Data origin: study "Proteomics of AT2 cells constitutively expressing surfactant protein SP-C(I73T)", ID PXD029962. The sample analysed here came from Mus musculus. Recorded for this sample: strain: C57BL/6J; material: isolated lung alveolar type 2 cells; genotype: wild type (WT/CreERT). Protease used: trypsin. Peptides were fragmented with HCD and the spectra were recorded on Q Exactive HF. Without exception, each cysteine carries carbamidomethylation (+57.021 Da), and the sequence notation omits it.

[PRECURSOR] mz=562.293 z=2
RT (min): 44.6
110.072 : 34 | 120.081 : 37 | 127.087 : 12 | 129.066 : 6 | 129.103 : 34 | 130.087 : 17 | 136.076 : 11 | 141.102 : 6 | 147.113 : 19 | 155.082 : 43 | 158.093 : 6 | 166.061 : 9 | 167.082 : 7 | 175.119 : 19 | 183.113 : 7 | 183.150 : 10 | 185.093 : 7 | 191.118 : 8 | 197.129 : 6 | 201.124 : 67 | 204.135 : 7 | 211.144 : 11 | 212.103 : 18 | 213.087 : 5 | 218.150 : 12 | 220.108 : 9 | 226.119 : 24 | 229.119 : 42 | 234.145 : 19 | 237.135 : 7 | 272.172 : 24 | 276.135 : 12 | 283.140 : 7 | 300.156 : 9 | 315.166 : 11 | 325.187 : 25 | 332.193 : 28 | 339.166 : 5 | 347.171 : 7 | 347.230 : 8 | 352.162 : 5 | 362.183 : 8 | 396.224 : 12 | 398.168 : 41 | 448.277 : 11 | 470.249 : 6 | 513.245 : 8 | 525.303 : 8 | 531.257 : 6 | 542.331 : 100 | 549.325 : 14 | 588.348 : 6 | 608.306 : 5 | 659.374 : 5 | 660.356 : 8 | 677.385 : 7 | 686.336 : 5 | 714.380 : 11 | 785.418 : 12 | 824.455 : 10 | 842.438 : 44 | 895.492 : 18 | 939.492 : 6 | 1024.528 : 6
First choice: (ac)-AAPGAGDPLNAK
Confidence: 99%
Close rivals: none close
Chemical formula: C48H78N14O17; Theoretical neutral mass: 1122.5669 Da; Explained intensity: 49%; From protein: Cytochrome c oxidase assembly factor 3 homolog, mitochondrial (Coa3, Q9D2R6); Protein positions: 2-13; Species: Mus musculus; Precursor neutral mass: 1122.571 Da; Stretches of unproven order: A1-A2, G6-D7, P8-L9
Annotation: 542.331 [y5]; 201.124 [y2-NH3]; 842.438 [y9]; 398.168 [internal PGAGD]; 129.103 [y1-H2O]; 332.193 [y3]; 325.187 [internal PLN]; 226.119 [internal APG]; 147.113 [y1]; 130.087 [y1-NH3]; 785.418 [y8]; 218.150 [y2]; 396.224 [internal PLNA]; 714.380 [y7]; 315.166 [y3-NH3]; 525.303 [y5-NH3]; 167.082 [b2-H2O]; 185.093 [b2]; 283.140 [internal PGAG]; 939.492 [y10]; 470.249 [y10(2+)]; 339.166 [b4]
Probable co-eluting peptide: VEAFQTTISK/2 at m/z 562.31, with 229.119 [b2]; 234.145 [y2]; 300.156 [b3]; 347.230 [y3]; 448.277 [y4]; 549.325 [y5]; 677.385 [y6]; 824.455 [y7]; 895.492 [y8]; 1024.528 [y9]